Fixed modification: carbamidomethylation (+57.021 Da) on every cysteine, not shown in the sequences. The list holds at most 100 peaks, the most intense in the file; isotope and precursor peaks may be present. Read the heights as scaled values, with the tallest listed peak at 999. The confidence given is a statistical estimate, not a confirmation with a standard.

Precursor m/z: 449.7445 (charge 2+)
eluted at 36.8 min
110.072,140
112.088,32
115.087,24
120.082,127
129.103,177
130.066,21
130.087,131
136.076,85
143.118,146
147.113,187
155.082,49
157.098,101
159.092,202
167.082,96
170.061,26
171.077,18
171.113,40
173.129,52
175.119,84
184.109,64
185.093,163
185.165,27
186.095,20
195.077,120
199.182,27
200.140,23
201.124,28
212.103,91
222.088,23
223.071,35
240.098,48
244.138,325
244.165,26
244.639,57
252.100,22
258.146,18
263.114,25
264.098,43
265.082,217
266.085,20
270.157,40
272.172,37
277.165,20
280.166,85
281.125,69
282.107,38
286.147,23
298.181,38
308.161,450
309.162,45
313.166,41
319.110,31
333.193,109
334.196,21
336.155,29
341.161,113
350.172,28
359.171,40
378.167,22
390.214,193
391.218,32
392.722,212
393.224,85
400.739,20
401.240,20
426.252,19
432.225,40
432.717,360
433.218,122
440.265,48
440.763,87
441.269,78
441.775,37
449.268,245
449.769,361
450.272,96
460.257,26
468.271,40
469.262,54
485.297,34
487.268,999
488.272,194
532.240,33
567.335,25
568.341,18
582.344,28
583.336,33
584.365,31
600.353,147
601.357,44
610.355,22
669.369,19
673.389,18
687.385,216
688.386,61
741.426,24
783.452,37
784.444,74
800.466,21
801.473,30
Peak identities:
y1-H2O	129.103
y1-NH3	130.087
y1	147.113
int PG	155.082
int PS-CO	157.098
immonium W	159.092
int PS-H2O	167.082
int SL-CO	173.129
a2	184.109
int PS	185.093
int PS isotope	186.095
b2-NH3	195.077
int SL	201.124
b2	212.103
y4 2+	244.138
y4 2+ isotope	244.639
b3-H2O	281.125
b3-NH3	282.107
y2	333.193
y2 isotope	334.196
int PGW	341.161
y3	390.214
y3 isotope	391.218
y7 2+	392.722
y7 2+ isotope	393.224
y4	487.268
y4 isotope	488.272
y5	600.353
y5 isotope	601.357
y6-H2O	669.369
y6	687.385
y6 isotope	688.386
y7	784.444
What it could be:
  NPSLPGWK (99%)
Molecular formula: C42H63N11O11; Error: +4.0 ppm; Bonds covered: 7 of 7; Protein: Phosphoenolpyruvate carboxykinase, cytosolic [GTP] (PCK1, P35558); Position in protein: 297-304; Organism: Homo sapiens; Neutral mass: 897.474 Da; Residues whose order the peaks leave open: none

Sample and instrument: Taxonomy: Homo sapiens. Digested with trypsin. Instrument used: Q Exactive. Fragmentation used: HCD.